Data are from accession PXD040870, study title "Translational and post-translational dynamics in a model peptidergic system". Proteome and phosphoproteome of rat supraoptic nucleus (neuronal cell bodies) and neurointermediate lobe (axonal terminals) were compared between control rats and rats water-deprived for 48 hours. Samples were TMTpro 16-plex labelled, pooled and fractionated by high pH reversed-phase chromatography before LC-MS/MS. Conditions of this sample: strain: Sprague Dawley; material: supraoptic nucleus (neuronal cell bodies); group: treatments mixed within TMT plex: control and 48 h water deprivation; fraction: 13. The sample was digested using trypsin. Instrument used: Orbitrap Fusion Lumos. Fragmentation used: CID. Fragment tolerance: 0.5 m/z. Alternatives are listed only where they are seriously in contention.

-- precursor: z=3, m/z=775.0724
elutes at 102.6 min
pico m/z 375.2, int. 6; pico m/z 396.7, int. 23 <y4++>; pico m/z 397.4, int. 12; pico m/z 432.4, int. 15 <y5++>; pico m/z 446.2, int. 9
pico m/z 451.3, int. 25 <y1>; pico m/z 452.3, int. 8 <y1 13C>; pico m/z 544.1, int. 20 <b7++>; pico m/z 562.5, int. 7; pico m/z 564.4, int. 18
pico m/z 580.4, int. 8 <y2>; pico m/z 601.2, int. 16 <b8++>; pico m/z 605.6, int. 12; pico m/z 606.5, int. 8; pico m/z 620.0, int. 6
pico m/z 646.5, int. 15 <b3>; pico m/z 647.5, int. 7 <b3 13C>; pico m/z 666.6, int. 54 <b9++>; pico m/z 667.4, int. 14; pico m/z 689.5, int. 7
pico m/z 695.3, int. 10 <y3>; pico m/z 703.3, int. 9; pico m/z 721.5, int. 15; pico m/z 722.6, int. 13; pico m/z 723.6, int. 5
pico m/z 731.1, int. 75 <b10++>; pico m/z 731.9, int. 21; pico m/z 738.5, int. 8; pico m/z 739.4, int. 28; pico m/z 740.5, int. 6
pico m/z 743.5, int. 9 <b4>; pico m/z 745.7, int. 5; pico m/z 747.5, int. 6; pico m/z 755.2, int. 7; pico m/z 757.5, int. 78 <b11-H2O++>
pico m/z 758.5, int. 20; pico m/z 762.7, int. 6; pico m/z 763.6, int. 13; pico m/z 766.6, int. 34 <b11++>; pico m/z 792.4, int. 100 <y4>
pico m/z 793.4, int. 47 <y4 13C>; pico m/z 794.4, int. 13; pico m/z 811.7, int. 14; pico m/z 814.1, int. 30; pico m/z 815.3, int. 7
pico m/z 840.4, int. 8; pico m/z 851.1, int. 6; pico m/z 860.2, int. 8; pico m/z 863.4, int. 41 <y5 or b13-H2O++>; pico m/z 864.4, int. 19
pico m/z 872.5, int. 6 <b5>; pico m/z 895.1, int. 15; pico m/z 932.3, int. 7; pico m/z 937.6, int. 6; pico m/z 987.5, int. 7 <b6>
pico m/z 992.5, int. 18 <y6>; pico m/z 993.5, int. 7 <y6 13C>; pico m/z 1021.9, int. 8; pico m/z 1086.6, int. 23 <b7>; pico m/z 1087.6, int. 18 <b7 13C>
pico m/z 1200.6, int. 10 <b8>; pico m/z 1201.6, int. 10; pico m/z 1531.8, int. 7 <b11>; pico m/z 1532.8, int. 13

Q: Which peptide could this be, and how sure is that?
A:
#1 (+304.21)-LLDPEDVNMEAPDEK(+304.21) | 0.99

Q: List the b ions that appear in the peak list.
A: b3, b4, b5, b6, b7, b8, b9, b10 and b11.

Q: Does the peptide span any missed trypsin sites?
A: No.